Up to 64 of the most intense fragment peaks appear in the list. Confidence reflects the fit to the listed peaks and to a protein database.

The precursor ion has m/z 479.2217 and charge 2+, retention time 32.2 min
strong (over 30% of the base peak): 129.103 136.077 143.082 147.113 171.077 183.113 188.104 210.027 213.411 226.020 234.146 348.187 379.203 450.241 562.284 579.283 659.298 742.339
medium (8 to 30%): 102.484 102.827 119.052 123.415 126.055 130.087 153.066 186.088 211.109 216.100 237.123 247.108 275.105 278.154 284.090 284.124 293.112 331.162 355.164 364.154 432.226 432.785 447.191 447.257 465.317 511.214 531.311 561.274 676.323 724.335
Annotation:
  147.113 y1 +K
  278.154 y2 +M
  379.203 y3 +T
  450.241 y4 +A
  579.283 y5 +E
  742.339 y6 +Y
  216.100 b2 +NT
  129.103 y1-H2O
  130.087 y1-NH3
  432.226 y4-H2O
  561.274 y5-H2O
  724.335 y6-H2O
  188.104 a2
  364.154 internal YEA
  136.077 Imm-Y
Peptide: NTYEATMK
Probability correct: 0.99
Modifications: none | Calculated mass: 956.4273 Da | Error: +1.6 ppm | Bonds covered: 6 of 7 | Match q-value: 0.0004 | From protein: [Pyruvate dehydrogenase (acetyl-transferring)] kinase 2, mitochondrial (PKP2, P53170) | Protein positions: 304-311

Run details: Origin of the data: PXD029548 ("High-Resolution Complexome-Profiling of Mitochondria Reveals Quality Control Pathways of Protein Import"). Organism of origin: Saccharomyces cerevisiae. Sample details: material: isolated mitochondria; extract: digitonin-solubilised protein complexes, blue native gel slice; fraction: gel slice 113. The protease used was trypsin. The experiment used Orbitrap Exploris 480 as its mass spectrometer.